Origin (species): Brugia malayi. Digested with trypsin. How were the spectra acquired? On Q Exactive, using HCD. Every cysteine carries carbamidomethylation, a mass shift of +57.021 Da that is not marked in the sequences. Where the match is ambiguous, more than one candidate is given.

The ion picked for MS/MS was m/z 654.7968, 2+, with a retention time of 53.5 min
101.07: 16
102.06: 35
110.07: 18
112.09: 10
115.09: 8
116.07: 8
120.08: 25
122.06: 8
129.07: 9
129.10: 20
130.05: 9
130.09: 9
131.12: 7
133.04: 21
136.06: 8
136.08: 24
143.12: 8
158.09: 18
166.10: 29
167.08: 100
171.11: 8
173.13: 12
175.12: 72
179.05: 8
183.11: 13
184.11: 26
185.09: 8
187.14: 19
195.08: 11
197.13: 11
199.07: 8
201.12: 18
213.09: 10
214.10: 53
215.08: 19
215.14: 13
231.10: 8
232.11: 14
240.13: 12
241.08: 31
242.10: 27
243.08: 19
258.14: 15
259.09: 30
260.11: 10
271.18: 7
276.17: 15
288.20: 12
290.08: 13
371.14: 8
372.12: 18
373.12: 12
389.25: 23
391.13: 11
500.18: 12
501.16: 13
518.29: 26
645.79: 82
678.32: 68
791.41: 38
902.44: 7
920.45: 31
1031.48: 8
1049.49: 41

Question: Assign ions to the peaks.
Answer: y1 (175.12), y2 (288.20), y3 (389.25), y4 (518.29), y5 (678.32), y6 (791.41), y7 (920.45), y8 (1049.49), b2 (260.11), y1-NH3 (158.09), y2-NH3 (271.18), y7-H2O (902.44), y8-H2O (1031.48), b2-H2O (242.10), b2-NH3 (243.08), b3-H2O (371.14), b3-NH3 (372.12), b4-H2O (500.18), b4-NH3 (501.16), a1 (101.07), a2 (232.11), prec-H2O++ (645.79), int TL-CO (187.14), int TL-H2O (197.13), int ET-H2O (213.09), int TL (215.14), int ET (231.10), int EE-H2O (241.08), int EE (259.09), int CE (290.08), int CET-H2O (373.12), int CET (391.13), immonium E (102.06), immonium R-NH3 (112.09), immonium C(cam) (133.04)

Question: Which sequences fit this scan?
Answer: QMEELCETLR [99%]

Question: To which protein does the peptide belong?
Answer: ATP-dependent DNA helicase (Bm4769, A0A1P6C2A9), residues 642 to 651 (not unique: other genes encoding it, 1).

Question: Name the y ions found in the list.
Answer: y1, y2, y3, y4, y5, y6, y7 and y8.